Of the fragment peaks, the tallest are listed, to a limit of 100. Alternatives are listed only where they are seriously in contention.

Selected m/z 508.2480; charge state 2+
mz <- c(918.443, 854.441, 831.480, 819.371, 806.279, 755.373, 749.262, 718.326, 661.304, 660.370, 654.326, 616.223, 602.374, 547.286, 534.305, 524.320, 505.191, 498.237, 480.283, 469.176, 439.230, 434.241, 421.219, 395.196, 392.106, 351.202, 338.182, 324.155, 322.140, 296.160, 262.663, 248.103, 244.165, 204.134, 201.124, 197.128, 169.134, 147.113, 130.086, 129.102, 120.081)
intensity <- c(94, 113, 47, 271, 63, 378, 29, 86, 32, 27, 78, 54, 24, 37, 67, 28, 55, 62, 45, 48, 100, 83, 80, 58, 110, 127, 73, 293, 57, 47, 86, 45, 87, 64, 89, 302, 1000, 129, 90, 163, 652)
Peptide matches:
#1 PVTGYM(ox)FGK, 99%
PTMs: oxidation on M6
Chemical formula: C47H70N10O13S
Error: -3.0 ppm
Explained intensity: 73%
Backbone bonds with an ion: 8 of 8
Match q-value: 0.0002
Protein: Poly [ADP-ribose] polymerase 1 (PARP1, P09874)
Location: 885-893
Order not shown by the fragments: none
Fragment ions:
m/z 120.081: imm. F
m/z 129.102: y1-H2O
m/z 130.086: y1-NH3
m/z 147.113: y1
m/z 169.134: a2
m/z 197.128: b2
m/z 201.124: internal-VT
m/z 204.134: y2
m/z 322.140: internal-TGY
m/z 351.202: y3
m/z 434.241: y4-CH4SO
m/z 469.176: internal-TGYM(ox)
m/z 498.237: y4
m/z 654.326: y6-CH4SO
m/z 661.304: y5
m/z 718.326: y6
m/z 755.373: y7-CH4SO
m/z 819.371: y7
m/z 854.441: y8-CH4SO
m/z 918.443: y8

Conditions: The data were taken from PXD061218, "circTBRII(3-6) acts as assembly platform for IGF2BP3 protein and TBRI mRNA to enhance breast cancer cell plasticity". Biological source: Homo sapiens. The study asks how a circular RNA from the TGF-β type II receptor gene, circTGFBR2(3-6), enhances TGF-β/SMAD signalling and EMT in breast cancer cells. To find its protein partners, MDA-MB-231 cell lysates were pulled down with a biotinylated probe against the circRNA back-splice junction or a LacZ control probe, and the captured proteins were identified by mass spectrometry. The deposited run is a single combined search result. The peptides come from proteins digested with trypsin. Spectra were recorded on Orbitrap Exploris 480 using HCD fragmentation.